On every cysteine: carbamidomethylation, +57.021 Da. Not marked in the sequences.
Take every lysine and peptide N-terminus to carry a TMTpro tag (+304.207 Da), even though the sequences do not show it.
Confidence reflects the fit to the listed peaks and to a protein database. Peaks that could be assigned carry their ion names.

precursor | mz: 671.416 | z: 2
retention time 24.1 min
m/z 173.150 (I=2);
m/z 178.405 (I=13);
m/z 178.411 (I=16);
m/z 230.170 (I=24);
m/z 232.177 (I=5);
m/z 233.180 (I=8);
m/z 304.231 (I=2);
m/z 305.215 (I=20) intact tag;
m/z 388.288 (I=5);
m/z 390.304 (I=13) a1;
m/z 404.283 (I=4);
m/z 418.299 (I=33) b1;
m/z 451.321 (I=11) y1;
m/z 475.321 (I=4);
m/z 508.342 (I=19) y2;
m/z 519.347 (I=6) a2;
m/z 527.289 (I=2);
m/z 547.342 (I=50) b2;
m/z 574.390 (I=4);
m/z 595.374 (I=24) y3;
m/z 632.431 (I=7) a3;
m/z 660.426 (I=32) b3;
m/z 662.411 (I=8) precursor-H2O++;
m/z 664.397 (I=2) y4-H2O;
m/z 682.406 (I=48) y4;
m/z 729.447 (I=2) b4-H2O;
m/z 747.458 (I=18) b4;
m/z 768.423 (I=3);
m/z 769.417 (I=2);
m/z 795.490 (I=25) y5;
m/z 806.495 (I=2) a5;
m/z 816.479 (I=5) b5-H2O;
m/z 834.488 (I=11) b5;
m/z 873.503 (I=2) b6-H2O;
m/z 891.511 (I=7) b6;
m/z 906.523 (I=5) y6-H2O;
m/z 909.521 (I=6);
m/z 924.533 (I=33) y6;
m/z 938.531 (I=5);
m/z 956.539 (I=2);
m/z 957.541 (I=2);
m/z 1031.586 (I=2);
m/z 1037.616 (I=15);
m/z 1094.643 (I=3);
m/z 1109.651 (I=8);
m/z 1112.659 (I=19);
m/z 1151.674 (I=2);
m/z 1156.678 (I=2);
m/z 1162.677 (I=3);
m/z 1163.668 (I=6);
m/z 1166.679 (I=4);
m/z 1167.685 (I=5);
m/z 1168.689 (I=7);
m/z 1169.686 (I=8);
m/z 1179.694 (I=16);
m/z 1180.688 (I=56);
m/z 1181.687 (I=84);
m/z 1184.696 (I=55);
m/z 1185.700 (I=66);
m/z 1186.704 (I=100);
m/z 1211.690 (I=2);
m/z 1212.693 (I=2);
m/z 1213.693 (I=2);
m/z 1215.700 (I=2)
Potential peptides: {"LEISSGK": "probable, 90%", "LELSSGK": "unlikely, 10%"}
I/L variants: identical fragment masses.
Mods: only the fixed ones
Calculated mass: 1340.8161 Da
Intensity explained: 40%
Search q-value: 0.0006
Neutral mass: 1340.817 Da
Residues whose order the peaks leave open: none

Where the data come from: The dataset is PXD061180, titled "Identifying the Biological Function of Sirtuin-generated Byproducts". The sample derives from Homo sapiens. The sample: strain: HCT116; material: cell lysate; extract: soluble fraction after 48-58 °C heat gradient; multiplexed treatments: water control, O-acetyl-ADP-ribose, ADP-ribose, nicotinamide, NAD, AMP (1 mM each). Proteolysis was carried out with trypsin. Spectra from Orbitrap Fusion Lumos, fragmentation method HCD.